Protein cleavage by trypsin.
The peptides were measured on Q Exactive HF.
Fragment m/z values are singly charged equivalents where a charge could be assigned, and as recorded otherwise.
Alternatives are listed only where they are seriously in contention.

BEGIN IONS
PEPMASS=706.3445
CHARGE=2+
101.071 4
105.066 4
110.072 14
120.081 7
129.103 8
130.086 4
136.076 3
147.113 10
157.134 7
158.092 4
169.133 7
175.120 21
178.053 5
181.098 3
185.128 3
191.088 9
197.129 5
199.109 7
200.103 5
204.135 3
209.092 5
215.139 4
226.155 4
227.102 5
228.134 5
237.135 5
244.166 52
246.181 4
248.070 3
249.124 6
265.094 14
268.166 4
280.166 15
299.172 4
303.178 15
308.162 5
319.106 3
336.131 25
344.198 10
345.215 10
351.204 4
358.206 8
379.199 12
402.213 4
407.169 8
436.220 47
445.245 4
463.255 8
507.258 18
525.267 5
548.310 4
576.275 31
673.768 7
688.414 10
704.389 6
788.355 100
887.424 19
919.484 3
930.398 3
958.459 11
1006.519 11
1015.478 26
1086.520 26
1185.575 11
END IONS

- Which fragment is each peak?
  175.120: y1 +R
303.178: y3 +AG
576.275: y6 +GTD
788.355: y8 +PD
887.424: y9 +V
958.459: y10 +A
1015.478: y11 +G
1086.520: y12 +A
1185.575: y13 +V
227.102: b2 +EP
525.267: b6
158.092: y1-NH3
209.092: b2-H2O
308.162: b3-H2O
379.199: b4-H2O
436.220: b5-H2O
507.258: b6-H2O
199.109: a2
169.133: PV-CO internal
197.129: PV internal
200.103: AGA internal
228.134: VAG internal
268.166: PVA internal
299.172: VAGA internal

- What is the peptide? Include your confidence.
  EPVAGAVPDGTDAGR (0.99)

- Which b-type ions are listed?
  b2 and b6.